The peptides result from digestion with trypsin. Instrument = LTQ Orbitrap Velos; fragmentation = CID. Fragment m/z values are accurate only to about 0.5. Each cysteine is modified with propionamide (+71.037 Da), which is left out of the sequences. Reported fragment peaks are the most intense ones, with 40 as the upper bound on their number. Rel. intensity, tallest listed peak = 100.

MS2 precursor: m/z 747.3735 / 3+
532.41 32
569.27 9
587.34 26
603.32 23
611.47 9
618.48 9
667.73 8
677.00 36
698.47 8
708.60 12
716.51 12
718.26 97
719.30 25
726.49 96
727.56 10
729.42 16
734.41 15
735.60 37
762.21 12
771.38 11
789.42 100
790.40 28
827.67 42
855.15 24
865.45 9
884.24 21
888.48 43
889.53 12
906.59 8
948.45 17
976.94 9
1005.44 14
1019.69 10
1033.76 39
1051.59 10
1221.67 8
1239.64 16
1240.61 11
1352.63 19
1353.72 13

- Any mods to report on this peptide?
  None.

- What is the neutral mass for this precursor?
  It comes to 2239.099 Da, via (m/z − 1.00728) × 3.

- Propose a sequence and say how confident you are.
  {"GSTVEIFGDVSFLVADADELR": 0.99}

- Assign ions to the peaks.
  - 532.41: y4+
- 569.27: b6-H2O+
- 587.34: b6+
- 603.32: y5+
- 611.47: b12-H2O++
- 618.48: y11++
- 667.73: y12++ or b13-H2O++
- 677.00: b13++
- 716.51: y13-H2O++ or b7-H2O+
- 718.26: y6+
- 719.30: y6+ 13C
- 726.49: b14++
- 734.41: b7+
- 762.21: b15++
- 771.38: y7-H2O+
- 789.42: y7+
- 790.40: y7+ 13C
- 827.67: y15++
- 855.15: b17++
- 884.24: y16++
- 888.48: y8+
- 889.53: y8+ 13C
- 906.59: b9+
- 948.45: y17++
- 976.94: b19++
- 1005.44: b10+
- 1033.76: b20++
- 1239.64: b12+
- 1240.61: b12+ 13C
- 1352.63: b13+
- 1353.72: b13+ 13C

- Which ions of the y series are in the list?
  y4, y5, y6, y7, y8, y11, y15, y16 and y17.

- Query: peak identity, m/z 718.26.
  It is y6+ at m/z 718.26: the last 6 residues (DADELR), charge 1+.

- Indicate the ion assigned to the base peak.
  m/z 789.42, ion y7+, the last 7 residues (ADADELR), charge 1+.